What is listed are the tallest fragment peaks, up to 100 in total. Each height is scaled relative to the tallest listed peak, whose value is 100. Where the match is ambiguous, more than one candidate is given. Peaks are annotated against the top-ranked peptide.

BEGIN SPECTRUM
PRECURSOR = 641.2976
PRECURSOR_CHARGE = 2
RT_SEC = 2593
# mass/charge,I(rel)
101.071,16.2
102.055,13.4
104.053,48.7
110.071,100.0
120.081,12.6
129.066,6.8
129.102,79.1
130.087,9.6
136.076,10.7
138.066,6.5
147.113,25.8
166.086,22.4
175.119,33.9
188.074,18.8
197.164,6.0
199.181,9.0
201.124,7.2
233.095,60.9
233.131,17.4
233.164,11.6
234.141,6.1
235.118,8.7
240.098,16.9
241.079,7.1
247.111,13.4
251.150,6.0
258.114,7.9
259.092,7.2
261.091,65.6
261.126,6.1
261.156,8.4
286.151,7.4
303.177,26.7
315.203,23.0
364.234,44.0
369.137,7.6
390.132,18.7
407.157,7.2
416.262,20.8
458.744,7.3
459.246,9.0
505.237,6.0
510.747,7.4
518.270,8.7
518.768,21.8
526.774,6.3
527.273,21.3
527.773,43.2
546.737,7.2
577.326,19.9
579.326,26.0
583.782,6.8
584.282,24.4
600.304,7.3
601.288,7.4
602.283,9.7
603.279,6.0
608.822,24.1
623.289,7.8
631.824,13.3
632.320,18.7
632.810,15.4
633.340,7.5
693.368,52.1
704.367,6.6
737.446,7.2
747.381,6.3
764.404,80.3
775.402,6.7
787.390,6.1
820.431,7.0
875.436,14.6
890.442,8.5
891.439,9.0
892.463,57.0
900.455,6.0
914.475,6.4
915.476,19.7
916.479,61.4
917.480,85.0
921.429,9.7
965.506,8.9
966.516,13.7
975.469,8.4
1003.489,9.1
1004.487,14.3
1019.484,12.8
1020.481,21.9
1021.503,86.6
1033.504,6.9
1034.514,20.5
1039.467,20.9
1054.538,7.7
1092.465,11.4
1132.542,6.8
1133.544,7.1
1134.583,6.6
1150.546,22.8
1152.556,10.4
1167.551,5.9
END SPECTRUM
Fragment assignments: Q immonium at 101.07 | E immonium at 102.06 | M immonium at 104.05 | Y immonium at 136.08 | y1 at 175.12 | a2 at 233.10 | b2 at 261.09 | y2-NH3 at 286.15 | y2 at 303.18 | b3 at 390.13 | y3 at 416.26 | y4 at 579.33 | y5 at 693.37 | y6-NH3 at 747.38 | y6 at 764.40 | y7-NH3 at 875.44 | y7 at 892.46 | y8-H2O at 1003.49 | y8-NH3 at 1004.49 | y8 at 1021.50 | y9-H2O at 1132.54 | y9-H2O 13C at 1133.54 | y9 at 1150.55
Assignment: MEEQANYIQR
Assignment confidence: 0.99
Other possibilities: none
Backbone bonds with an ion: 9 of 9
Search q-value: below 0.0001
Residues whose order the peaks leave open: none

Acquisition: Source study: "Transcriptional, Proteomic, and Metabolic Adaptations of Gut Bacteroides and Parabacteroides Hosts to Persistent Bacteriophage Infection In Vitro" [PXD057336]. The protein sample was treated with trypsin for digestion. The instrument in this experiment was Orbitrap Exploris 480; ions were fragmented by HCD.